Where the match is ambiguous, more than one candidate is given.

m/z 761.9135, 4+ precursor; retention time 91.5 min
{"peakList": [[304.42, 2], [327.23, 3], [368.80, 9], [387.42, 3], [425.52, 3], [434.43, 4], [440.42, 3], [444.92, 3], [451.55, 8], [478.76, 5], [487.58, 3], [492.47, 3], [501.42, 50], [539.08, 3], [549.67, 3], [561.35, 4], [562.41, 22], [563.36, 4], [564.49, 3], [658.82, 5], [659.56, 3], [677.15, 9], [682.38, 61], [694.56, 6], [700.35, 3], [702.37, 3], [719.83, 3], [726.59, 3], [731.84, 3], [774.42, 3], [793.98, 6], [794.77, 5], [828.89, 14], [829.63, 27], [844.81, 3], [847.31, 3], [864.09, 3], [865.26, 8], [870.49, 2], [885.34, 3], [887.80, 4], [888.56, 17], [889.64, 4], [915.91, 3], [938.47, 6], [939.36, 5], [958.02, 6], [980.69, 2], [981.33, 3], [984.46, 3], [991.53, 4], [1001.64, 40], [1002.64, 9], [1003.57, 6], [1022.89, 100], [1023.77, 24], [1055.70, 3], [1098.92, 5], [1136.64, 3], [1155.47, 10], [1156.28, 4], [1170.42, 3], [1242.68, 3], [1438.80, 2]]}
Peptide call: [iTRAQ8plex]-EQPDNIPAFAAAYFENLLEK[iTRAQ8plex]R (prob. 99%)
PTMs: an iTRAQ 8-plex tag on the N-terminus and an iTRAQ 8-plex tag on K20
Intensity explained: 69%
Cleavages seen: 10 of 20
Protein match: Sperm surface protein Sp17 (Spa17, A6KRK5)
Residues: 30-50
Precursor neutral mass: 3043.625 Da
Stretches of unproven order: P7-A10, A12-Y13, F14-L18, E19-R21
Identified fragments: y3++ 368.80, b1 434.43, b6++ 501.42, b2 562.41, b2 iso1 563.36, b3 659.56, y8++ 677.15, y15+++ 682.38, b10++ 694.56, b4 774.42, y10++ 793.98, y19+++ 828.89, y11++ 829.63, b5-H2O 870.49, b5 888.56, b5 iso1 889.64, b6 1001.64, b6 iso1 1002.64, y15++ 1022.89, b18++ 1155.47

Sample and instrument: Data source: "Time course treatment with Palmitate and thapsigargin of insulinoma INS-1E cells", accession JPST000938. The sample was prepared from Rattus rattus. The sample: material: INS-1E insulinoma cells; strain: INS-1E. Proteolytic enzyme: trypsin. For these measurements the instrument was LTQ Orbitrap Velos and fragmentation was done by CID. Fragment masses are of low resolution, good to about 0.5 m/z.